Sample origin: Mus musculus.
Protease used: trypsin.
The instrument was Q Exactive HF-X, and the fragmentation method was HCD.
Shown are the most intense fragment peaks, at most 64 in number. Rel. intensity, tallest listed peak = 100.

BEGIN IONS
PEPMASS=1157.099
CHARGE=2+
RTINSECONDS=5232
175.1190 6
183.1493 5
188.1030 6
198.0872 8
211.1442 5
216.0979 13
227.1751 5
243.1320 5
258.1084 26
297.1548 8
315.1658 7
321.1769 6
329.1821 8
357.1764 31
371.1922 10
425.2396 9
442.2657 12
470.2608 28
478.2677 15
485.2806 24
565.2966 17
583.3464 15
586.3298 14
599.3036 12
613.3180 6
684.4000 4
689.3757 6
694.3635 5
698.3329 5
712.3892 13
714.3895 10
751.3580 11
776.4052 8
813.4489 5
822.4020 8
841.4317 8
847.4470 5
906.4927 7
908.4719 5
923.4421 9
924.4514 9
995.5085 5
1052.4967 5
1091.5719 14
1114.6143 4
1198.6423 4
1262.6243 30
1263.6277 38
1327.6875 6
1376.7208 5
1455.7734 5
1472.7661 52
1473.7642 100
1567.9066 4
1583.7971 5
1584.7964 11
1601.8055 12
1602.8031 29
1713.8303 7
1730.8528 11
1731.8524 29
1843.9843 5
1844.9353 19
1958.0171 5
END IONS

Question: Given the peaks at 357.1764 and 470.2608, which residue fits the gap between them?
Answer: The gap is 113.0844, which matches leucine or isoleucine (L/I), residue mass 113.0841.

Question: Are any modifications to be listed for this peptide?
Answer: None to report.

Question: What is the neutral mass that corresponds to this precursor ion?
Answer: 2312.183 Da, which is the difference m/z − 1.00728 multiplied by 2.

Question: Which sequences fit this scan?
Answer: GAEVLLEEPLPLETAGESPSFK, probability 0.99

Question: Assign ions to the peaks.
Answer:
- int. PL-CO, 183.1493
- int. PL, 211.1442
- int. LL, 227.1751
- int. LE, 243.1320
- b3, 258.1084
- a4, 329.1821
- b4, 357.1764
- a5, 442.2657
- b5, 470.2608
- y4, 478.2677
- y5, 565.2966
- b6, 583.3464
- b7, 712.3892
- y7, 751.3580
- y8, 822.4020
- b8, 841.4317
- y9, 923.4421
- y9 iso1, 924.4514
- y10, 1052.4967
- y12, 1262.6243
- y12 iso1, 1263.6277
- y14, 1472.7661
- y15-H2O, 1583.7971
- y15-NH3, 1584.7964
- y15, 1601.8055
- y16-NH3, 1713.8303
- y16, 1730.8528